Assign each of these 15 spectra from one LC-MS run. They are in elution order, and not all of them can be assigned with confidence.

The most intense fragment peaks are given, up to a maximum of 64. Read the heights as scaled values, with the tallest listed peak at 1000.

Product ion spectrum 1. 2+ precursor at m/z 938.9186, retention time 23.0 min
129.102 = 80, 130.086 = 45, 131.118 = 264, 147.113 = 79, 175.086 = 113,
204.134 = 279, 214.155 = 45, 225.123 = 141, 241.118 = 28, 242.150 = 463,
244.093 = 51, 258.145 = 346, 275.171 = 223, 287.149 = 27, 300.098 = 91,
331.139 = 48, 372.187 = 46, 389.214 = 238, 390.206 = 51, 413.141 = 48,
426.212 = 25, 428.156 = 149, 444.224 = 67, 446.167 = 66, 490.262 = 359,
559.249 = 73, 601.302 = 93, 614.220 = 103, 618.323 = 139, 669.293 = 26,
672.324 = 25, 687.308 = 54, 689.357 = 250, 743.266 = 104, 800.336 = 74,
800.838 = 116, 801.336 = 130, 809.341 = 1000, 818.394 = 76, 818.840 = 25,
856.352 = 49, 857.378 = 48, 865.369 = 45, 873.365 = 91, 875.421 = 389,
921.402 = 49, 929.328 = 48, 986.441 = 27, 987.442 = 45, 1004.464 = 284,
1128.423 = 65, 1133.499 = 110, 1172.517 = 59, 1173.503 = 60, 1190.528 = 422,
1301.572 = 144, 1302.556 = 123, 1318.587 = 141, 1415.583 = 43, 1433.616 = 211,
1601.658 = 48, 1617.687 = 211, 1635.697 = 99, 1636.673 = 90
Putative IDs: no confident match

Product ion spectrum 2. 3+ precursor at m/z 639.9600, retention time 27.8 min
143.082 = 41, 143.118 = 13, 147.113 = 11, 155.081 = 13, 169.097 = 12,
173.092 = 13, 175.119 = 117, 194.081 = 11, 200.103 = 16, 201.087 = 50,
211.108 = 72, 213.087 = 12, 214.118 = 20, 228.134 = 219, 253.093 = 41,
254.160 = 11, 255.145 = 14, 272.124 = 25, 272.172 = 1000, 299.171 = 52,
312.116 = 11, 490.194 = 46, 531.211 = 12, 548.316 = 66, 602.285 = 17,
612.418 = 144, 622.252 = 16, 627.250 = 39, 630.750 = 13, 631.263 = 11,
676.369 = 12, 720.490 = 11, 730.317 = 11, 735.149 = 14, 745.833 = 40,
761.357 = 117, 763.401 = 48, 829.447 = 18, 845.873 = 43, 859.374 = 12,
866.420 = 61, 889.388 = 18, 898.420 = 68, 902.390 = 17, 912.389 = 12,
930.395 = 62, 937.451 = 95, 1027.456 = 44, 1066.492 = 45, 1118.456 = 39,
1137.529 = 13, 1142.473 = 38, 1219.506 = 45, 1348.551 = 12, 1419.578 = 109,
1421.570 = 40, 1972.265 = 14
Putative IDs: not identified

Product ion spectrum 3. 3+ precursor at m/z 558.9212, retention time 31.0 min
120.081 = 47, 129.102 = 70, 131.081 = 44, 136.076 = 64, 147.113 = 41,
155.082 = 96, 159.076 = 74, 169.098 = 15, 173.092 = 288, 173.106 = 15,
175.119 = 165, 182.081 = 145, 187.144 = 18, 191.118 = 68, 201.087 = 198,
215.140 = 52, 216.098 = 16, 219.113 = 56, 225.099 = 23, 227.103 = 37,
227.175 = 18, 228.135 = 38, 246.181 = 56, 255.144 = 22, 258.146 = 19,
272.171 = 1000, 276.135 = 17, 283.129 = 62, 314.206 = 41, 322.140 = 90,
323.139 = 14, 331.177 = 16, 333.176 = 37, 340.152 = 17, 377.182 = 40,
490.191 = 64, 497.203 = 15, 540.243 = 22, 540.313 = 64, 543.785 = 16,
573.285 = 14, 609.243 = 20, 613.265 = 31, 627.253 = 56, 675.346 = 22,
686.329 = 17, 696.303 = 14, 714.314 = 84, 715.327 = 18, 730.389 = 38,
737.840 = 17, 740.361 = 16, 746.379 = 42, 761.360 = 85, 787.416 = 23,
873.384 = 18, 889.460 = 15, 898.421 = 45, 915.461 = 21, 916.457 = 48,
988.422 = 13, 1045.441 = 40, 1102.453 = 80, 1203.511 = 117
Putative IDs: not identified

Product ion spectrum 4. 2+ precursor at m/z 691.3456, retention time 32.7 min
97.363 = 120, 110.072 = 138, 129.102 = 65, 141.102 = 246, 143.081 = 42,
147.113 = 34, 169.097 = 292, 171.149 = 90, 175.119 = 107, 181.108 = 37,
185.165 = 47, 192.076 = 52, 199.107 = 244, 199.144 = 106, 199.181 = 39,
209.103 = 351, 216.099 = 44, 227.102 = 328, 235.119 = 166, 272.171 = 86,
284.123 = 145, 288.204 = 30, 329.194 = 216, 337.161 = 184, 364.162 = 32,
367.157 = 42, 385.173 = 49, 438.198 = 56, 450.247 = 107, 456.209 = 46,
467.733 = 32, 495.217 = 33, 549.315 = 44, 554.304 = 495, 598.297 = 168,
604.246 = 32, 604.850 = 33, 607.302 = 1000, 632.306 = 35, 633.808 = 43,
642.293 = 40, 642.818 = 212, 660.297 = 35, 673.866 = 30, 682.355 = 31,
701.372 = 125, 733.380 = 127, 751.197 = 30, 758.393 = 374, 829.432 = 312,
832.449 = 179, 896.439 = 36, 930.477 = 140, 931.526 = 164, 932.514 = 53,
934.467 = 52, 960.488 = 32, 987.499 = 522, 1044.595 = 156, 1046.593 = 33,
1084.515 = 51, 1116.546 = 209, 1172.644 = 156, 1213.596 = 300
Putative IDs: no reliable match

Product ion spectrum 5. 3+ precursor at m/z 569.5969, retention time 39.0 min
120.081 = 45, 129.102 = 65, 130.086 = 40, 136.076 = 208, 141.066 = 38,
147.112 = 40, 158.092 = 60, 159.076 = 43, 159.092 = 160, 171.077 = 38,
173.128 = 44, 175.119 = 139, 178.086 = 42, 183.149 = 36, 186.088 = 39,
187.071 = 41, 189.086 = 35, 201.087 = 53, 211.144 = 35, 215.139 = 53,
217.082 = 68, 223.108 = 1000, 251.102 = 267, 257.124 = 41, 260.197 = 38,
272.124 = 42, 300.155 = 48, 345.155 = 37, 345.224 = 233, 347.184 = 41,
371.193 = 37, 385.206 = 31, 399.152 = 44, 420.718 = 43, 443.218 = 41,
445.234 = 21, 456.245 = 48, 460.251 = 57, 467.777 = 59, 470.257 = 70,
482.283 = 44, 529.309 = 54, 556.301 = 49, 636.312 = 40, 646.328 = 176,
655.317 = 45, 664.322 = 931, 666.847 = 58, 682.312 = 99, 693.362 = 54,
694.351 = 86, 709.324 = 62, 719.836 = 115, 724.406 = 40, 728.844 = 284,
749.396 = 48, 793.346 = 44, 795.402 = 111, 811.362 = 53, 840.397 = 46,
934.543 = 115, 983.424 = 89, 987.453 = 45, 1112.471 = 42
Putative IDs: no peptide assigned

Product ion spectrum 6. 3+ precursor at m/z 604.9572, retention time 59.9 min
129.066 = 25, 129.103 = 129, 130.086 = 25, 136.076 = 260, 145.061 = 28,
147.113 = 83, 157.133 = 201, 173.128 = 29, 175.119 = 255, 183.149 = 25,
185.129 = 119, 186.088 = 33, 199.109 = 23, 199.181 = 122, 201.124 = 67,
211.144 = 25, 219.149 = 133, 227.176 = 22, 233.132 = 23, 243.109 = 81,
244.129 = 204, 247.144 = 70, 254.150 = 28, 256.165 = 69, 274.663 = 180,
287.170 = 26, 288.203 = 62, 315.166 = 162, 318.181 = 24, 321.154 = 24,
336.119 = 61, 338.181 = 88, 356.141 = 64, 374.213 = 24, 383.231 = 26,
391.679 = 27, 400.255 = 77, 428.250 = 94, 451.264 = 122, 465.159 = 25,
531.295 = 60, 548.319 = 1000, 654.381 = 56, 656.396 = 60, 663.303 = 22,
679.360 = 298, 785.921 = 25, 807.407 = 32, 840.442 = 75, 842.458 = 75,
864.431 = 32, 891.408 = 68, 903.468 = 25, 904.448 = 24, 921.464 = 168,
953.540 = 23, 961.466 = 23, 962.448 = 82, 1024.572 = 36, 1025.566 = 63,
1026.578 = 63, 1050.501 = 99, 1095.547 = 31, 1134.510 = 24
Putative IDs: none found

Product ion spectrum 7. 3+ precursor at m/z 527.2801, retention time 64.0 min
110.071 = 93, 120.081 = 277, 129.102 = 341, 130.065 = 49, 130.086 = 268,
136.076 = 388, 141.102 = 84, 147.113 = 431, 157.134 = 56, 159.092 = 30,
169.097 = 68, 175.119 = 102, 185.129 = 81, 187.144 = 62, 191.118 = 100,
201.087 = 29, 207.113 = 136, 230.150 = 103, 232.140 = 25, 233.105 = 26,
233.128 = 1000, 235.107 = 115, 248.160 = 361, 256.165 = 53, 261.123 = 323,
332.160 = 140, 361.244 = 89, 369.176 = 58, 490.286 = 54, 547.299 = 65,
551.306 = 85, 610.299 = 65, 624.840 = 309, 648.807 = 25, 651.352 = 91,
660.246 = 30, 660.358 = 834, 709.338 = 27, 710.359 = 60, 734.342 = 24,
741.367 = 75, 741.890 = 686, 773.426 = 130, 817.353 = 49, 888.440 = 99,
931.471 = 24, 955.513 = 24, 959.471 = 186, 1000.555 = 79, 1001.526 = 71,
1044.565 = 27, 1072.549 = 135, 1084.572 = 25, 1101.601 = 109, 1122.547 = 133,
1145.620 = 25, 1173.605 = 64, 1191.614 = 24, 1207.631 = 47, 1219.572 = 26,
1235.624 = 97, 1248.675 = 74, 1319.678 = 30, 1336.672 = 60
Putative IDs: no reliable match

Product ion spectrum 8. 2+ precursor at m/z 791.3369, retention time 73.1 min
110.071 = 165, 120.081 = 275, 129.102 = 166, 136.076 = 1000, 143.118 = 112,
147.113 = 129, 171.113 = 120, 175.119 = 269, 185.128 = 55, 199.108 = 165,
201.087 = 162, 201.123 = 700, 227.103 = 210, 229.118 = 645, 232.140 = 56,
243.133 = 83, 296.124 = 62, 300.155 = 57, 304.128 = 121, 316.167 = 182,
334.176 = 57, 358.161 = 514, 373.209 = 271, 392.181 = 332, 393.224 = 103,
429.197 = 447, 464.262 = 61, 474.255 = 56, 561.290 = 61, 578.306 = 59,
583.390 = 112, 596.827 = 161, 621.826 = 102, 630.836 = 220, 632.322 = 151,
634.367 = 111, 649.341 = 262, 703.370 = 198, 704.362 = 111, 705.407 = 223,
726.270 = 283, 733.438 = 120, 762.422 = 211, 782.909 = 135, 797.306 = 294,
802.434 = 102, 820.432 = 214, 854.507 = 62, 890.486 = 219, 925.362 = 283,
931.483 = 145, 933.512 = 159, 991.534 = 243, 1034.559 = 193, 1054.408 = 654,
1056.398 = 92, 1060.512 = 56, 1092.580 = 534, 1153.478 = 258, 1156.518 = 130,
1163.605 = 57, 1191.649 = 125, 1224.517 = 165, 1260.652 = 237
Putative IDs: no peptide assigned
A peptide near this m/z would explain some peaks: LDYVTTQIAAQFGR (2+), giving y(1) 175.12, b(2) 229.12, y(2) 232.14, b(3) 392.18, y(5) 578.31, y(6) 649.34, y(7) 762.42, y(8) 890.49, y(9) 991.53, y(10) 1092.58, y(11) 1191.65

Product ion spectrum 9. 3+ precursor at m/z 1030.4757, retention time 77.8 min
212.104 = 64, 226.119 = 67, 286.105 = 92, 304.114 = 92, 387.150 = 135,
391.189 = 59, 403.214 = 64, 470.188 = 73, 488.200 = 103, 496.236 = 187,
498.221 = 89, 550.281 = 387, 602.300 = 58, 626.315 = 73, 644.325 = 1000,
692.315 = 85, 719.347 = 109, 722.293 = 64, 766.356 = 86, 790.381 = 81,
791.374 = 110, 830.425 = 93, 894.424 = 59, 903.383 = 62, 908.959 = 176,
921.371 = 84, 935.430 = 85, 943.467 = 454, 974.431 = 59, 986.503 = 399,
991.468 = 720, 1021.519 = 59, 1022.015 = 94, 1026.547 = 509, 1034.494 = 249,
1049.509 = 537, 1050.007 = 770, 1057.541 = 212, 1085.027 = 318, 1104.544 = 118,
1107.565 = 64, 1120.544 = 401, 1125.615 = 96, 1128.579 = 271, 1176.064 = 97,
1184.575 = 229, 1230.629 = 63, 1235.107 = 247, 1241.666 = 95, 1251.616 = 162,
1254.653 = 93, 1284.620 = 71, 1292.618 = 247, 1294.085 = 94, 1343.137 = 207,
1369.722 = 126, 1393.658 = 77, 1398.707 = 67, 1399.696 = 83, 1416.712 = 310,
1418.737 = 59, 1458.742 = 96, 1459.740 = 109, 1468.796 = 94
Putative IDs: none found
A peptide near this m/z would explain some peaks: KDPNFGFEVPVSVPGVEDK (2+), giving y(6) 644.33, y(8) 830.43, b(8) 935.43, y(10) 1026.55, b(9) 1034.49, y(11) 1125.62, y(12) 1254.65, b(13) 1416.71, y(14) 1458.74

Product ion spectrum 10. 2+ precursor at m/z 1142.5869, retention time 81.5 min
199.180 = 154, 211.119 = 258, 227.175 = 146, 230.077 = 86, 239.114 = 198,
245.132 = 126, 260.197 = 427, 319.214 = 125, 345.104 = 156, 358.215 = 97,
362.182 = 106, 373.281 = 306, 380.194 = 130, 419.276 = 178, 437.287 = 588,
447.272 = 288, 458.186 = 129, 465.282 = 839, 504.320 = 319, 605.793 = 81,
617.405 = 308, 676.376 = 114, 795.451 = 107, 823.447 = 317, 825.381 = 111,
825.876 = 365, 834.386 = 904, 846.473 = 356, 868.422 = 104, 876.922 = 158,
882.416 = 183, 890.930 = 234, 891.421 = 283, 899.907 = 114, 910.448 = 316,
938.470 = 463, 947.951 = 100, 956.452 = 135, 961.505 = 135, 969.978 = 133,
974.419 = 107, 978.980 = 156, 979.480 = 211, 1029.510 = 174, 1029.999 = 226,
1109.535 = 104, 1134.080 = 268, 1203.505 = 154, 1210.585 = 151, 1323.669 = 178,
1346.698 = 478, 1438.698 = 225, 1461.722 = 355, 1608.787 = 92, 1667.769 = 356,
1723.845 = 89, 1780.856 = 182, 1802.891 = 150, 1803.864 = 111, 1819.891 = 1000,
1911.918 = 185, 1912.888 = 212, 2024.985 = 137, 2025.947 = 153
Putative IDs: no peptide assigned

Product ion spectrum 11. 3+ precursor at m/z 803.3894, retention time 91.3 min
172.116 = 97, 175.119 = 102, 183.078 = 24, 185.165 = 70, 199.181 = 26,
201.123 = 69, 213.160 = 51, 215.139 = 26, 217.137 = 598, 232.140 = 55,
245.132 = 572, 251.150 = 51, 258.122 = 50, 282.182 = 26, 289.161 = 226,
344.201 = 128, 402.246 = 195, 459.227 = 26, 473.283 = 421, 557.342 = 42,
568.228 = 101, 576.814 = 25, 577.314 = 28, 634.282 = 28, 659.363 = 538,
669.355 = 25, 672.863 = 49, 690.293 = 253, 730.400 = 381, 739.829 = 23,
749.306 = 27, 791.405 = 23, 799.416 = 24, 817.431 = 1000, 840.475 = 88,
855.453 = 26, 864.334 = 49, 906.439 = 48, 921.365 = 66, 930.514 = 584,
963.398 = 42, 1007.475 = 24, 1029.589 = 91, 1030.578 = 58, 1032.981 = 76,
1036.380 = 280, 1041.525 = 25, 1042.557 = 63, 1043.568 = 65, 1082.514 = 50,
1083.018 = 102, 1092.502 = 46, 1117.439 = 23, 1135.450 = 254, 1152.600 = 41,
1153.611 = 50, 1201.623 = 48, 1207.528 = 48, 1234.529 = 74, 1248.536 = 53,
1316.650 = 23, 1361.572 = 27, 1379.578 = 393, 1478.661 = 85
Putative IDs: no confident match

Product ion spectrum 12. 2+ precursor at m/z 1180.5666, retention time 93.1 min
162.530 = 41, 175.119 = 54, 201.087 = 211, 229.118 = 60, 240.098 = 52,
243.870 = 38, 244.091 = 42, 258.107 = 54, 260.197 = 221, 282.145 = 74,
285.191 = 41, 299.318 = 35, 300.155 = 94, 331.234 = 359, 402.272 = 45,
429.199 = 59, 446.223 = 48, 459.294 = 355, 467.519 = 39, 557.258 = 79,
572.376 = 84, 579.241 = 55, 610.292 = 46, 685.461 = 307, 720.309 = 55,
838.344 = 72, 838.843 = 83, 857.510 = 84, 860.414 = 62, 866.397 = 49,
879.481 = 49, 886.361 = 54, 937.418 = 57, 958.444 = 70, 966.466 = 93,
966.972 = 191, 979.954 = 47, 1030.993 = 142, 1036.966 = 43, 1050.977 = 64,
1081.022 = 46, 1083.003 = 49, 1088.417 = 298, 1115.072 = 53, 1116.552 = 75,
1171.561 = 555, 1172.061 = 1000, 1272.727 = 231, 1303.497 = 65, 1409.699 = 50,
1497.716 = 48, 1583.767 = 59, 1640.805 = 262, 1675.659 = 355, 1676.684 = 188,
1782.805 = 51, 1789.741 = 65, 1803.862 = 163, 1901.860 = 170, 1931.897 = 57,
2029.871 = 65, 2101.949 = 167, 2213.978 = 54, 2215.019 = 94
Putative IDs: none found

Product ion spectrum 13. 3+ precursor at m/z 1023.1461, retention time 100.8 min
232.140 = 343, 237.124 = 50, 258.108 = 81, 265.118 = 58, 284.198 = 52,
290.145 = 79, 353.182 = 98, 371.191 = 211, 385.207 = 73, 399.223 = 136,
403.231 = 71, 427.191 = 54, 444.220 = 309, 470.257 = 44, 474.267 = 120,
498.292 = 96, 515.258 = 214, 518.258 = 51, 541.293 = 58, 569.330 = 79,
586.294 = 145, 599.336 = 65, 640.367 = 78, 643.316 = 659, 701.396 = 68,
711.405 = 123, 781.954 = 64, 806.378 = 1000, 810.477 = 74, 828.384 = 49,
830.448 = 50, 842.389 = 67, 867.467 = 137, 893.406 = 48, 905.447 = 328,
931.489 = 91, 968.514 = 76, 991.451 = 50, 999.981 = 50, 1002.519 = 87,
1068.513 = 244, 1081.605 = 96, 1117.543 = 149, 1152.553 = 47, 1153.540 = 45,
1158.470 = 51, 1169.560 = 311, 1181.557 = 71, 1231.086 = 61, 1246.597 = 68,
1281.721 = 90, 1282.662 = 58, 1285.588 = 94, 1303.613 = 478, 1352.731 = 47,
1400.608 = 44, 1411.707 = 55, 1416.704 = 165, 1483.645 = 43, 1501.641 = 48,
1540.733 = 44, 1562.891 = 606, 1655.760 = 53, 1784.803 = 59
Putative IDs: not identified
A peptide near this m/z would explain some peaks: EQLIPLATVLTPNLPEAAR (2+), giving b(2) 258.11, b(3) 371.19, y(8) 867.47, y(9) 968.51, y(10) 1081.61, y(12) 1281.72, y(15) 1562.89

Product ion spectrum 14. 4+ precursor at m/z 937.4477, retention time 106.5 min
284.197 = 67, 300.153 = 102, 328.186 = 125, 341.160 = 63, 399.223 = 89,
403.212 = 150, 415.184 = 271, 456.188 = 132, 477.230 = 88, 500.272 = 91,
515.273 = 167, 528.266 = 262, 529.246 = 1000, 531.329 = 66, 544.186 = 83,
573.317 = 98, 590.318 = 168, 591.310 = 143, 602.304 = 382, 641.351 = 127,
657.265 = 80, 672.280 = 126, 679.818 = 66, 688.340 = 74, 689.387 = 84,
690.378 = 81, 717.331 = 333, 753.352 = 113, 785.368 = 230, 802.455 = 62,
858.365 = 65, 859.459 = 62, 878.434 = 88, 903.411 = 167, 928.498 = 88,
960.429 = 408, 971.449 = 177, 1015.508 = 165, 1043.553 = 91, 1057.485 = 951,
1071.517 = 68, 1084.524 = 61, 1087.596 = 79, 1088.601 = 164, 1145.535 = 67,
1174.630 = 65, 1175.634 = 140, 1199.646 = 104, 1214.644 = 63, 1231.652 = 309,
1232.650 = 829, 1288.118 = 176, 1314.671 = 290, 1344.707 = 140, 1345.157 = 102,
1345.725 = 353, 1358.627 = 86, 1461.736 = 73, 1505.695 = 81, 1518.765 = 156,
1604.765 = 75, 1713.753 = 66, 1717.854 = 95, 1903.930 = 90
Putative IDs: unidentified
A peptide near this m/z would explain some peaks: LGLAGFNGVELLDGLPMR (2+), giving b(3) 284.20, y(3) 403.21, y(5) 573.32, y(6) 688.34, y(9) 1043.55, y(11) 1199.65

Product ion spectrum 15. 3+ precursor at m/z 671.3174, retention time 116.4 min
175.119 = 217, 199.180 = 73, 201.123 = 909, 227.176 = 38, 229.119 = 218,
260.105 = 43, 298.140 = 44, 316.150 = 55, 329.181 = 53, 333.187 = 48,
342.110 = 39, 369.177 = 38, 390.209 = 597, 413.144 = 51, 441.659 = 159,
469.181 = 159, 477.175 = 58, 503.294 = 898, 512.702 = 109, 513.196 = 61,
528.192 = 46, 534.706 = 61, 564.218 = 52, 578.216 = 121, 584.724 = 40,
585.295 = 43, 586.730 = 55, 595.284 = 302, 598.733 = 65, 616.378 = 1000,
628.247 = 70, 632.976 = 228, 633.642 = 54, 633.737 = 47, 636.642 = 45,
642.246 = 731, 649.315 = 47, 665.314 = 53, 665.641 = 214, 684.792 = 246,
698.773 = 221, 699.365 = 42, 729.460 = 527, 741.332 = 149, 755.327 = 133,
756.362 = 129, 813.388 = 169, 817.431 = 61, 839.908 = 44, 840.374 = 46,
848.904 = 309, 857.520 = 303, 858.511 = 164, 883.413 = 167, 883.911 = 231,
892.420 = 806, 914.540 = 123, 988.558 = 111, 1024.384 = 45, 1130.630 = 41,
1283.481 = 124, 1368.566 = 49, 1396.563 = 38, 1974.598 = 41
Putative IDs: unknown

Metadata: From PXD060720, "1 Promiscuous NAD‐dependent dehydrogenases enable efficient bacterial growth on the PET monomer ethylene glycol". The biological source of the sample is Paracoccus denitrificans SD1. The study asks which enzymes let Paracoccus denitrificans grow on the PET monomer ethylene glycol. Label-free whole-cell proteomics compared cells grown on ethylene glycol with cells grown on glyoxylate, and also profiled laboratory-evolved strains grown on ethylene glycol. Sample details: material: cells. Proteolysis: trypsin. Note that the data were acquired on Orbitrap Exploris 480 with HCD fragmentation.